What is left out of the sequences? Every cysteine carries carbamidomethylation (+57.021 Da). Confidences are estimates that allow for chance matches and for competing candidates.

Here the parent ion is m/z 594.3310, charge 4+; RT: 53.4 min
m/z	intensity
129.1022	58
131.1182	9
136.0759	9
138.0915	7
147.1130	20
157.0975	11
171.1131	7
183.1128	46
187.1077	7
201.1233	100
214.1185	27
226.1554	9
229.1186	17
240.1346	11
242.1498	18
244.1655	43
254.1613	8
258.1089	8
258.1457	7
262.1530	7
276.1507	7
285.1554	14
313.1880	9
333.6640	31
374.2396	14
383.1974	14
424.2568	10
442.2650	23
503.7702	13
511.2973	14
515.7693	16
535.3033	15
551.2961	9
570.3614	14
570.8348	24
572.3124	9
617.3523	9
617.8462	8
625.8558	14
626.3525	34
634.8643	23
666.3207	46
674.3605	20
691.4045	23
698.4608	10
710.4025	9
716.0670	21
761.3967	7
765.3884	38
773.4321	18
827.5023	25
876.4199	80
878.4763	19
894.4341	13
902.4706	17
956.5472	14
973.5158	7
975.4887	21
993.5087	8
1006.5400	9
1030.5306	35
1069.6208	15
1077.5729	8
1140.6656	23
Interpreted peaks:
| m/z | ion |
|---|---|
| 147.11 | y1 |
| 244.17 | y2 |
| 442.27 | y4 |
| 570.36 | y5 |
| 698.46 | y6 |
| 827.50 | y7 |
| 956.55 | y8 |
| 1069.62 | y9 |
| 1140.67 | y10 |
| 570.83 | y10++ |
| 634.86 | y11++ |
| 691.40 | y12++ |
| 716.07 | y19+++ |
| 229.12 | b2 |
| 894.43 | b8 |
| 993.51 | b9 |
| 129.10 | y1-H2O |
| 226.16 | y2-H2O |
| 424.26 | y4-H2O |
| 625.86 | y11-H2O++ |
| 626.35 | y11-NH3++ |
| 535.30 | b5-H2O |
| 761.40 | b7-H2O |
| 876.42 | b8-H2O |
| 975.49 | b9-H2O |
| 1006.54 | b18-H2O++ |
| 201.12 | a2 |
| 240.13 | EK-H2O internal |
| 242.15 | IQ internal |
| 254.16 | PR internal |
| 258.15 | EK internal |
| 313.19 | IQA internal |
| 551.30 | PRAPE internal |
| 666.32 | PRAPED internal |
Peptide matches:
  EVPRAPEDVIQALEEKKPTPK	near certain
Elemental formula: C105H176N28O34 | Explained intensity: 63% | Organism: Homo sapiens | Observed mass: 2373.295 Da | Residues whose order the peaks leave open: E1-V2, P3-D8, P18-T19

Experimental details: The analysed material came from Homo sapiens. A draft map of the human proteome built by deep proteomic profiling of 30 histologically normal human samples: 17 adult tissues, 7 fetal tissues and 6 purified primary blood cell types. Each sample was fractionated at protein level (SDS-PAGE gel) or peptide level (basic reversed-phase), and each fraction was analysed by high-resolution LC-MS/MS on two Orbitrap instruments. Sample conditions: clinical group: histologically normal; time: fetal; material: ovary; extract: basic reversed-phase peptide fractionation; method: basic reversed-phase fractionation, LTQ Orbitrap Elite; fraction: 09. Cleaved with trypsin. Fragmented using HCD.